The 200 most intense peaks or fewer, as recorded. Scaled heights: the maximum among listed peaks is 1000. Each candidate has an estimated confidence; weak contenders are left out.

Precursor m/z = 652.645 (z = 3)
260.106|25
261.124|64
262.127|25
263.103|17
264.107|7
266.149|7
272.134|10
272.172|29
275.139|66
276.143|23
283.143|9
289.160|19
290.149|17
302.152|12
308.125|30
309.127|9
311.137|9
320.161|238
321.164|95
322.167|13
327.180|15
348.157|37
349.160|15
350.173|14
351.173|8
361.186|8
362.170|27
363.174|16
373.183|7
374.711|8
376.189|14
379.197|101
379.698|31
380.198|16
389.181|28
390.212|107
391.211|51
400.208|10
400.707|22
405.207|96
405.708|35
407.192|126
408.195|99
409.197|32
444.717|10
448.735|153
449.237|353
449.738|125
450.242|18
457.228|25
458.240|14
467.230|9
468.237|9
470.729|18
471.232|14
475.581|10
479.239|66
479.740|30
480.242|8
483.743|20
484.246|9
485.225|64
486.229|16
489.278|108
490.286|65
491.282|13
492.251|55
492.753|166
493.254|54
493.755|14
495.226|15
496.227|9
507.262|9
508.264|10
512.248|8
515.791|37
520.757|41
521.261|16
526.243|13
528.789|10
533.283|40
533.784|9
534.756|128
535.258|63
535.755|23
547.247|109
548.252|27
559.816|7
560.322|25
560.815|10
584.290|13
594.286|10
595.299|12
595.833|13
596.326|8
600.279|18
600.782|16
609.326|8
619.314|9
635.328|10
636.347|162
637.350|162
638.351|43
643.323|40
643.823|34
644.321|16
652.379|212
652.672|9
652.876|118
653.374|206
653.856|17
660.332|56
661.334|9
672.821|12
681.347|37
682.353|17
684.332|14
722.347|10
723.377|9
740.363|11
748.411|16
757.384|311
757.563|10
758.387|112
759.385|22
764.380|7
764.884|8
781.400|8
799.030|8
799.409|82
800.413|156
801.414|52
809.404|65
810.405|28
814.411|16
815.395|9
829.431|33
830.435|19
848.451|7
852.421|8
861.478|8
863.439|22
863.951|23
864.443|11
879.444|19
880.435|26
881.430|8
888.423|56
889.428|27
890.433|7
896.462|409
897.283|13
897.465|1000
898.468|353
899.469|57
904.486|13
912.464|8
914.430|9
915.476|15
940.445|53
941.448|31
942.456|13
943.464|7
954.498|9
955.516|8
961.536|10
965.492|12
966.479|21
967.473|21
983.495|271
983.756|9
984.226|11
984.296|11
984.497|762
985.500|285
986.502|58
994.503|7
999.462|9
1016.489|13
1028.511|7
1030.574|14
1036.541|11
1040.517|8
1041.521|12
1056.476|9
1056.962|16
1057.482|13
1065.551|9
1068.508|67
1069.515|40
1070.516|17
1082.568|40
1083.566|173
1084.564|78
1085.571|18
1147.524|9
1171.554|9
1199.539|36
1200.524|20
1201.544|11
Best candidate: LN(-nh3)HHPVQMQMPIGAEDR [moderate]
Ions assigned:
  272.134 y(2)-H2O
  290.149 y(2)
  379.197 y(7)^2
  379.698 y(7)^2 iso1
  380.198 y(7)^2 iso2
  405.207 b(7)^2
  405.708 b(7)^2 iso1
  444.717 y(8)^2
  457.228 a(4)
  470.729 b(8)^2
  471.232 b(8)^2 iso1
  485.225 b(4)
  486.229 b(4) iso1
  526.243 b(9)-NH3^2
  534.756 b(9)^2
  535.258 b(9)^2 iso1
  535.755 b(9)^2 iso2
  547.247 y(5)
  548.252 y(5) iso1
  600.279 b(10)^2
  600.782 b(10)^2 iso1
  660.332 y(6)
  661.334 y(6) iso1
  681.347 b(6)
  682.353 b(6) iso1
  740.363 y(7)-NH3
  757.384 y(7)
  758.387 y(7) iso1
  759.385 y(7) iso2
  809.404 b(7)
  810.405 b(7) iso1
  888.423 y(8)
  889.428 y(8) iso1
  890.433 y(8) iso2
  940.445 b(8)
  941.448 b(8) iso1
  942.456 b(8) iso2
  943.464 b(8) iso3
  999.462 y(9)-NH3
  1016.489 y(9)
  1040.517 a(9)
  1068.508 b(9)
  1069.515 b(9) iso1
  1070.516 b(9) iso2
  1147.524 y(10)
  1171.554 a(10)
  1199.539 b(10)

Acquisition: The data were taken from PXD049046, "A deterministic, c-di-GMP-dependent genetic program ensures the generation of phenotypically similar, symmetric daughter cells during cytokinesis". The analysed material came from Myxococcus xanthus. Cells with biotin 100 µM and cephalexin 35 µg/ml for 4 h; RIPA lysis, streptavidin bead enrichment, on-bead trypsin digest, C18 desalting; nanoLC C18 40 min gradient, Orbitrap Exploris 480, data-dependent acquisition. Recorded for this sample: material: cells; treatment: biotin 100 µM and cephalexin 35 µg/ml; time: 4 h; medium: 1% CTT liquid medium; extract: streptavidin enrichment of biotinylated proteins, on-bead tryptic digest. Proteolysis was carried out with trypsin. The instrument in this experiment was Orbitrap Exploris 480; ions were fragmented by HCD.